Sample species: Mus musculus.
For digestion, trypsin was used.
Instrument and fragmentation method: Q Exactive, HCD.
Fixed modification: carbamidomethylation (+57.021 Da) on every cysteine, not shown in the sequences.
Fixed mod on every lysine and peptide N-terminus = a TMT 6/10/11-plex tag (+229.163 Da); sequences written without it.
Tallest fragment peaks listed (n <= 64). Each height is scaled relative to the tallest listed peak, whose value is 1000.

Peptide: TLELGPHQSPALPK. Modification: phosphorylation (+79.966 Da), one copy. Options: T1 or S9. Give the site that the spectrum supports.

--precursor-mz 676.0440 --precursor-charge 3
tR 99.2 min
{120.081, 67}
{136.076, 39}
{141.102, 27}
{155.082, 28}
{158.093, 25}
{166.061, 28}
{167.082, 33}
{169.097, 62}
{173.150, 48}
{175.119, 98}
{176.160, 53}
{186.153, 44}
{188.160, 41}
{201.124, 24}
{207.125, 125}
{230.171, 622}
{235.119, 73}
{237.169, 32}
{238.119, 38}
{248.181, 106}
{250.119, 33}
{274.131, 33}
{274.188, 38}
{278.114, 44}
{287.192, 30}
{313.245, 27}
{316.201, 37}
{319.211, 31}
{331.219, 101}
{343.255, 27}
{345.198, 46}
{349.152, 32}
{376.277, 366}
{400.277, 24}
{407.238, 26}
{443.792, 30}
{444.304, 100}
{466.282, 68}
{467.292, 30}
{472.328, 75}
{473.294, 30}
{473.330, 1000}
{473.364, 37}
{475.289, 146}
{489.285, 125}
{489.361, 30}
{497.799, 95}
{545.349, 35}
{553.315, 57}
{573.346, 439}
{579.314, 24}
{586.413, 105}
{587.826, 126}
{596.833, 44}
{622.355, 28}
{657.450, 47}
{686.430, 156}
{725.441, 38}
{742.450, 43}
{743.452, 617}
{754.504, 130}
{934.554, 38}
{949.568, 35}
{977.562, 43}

The site turns out to be S9: TLELGPHQS(ph)PALPK. Supporting ion data: b3 at 573.346, b4 at 686.430 and b5 at 743.452. Fit: S9, not T1.

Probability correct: 99%
Peak identities:
m/z 473.330: y2
m/z 230.171: whole tag
m/z 743.452: b5
m/z 573.346: b3
m/z 376.277: y1
m/z 686.430: b4
m/z 754.504: y5
m/z 587.826: b9-H3PO4^2
m/z 489.285: b7^2
m/z 207.125: int(PH-CO)
m/z 586.413: y3
m/z 331.219: b1
m/z 444.304: b2
m/z 235.119: int(PH)
m/z 169.097: int(PA)
m/z 553.315: b8^2
m/z 657.450: y4
m/z 977.562: b7
m/z 725.441: b5-H2O
m/z 949.568: a7
m/z 545.349: a3
m/z 237.169: y2^2
m/z 155.082: int(GP)
m/z 141.102: int(PA-CO)